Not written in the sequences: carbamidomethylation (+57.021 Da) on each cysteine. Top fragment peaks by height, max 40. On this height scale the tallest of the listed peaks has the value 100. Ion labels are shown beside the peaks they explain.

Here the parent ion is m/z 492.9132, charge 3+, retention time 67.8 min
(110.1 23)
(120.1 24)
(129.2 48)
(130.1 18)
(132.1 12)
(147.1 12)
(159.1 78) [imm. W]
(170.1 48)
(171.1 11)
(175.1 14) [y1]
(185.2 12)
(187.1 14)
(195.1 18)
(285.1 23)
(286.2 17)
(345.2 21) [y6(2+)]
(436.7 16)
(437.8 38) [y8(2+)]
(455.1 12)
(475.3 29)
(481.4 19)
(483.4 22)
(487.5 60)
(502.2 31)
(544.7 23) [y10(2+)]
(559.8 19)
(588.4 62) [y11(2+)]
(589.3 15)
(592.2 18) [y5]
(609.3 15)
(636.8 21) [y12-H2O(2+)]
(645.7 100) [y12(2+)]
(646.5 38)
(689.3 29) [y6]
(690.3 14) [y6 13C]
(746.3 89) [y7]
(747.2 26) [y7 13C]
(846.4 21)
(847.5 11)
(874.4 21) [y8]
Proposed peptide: WDSTLKGPGSLCR, probability 99%
Chemical formula: C63H101N19O20S; Cleavages seen: 8 of 12; Taxon: Mus musculus; Measured neutral mass: 1475.718 Da

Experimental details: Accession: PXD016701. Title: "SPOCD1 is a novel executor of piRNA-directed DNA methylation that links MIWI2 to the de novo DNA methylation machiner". Material from Mus musculus was analysed. Sample details: material: foetal testis; time: embryonic day 16.5; genotype: Spocd1 HA-tagged (Spocd1HA/+); treatment: benzonase; extract: anti-HA immunoprecipitation. Peptides were generated by digestion with trypsin. Which instrument and fragmentation? Orbitrap Fusion Lumos and HCD. Fragment tolerance: 0.5 m/z.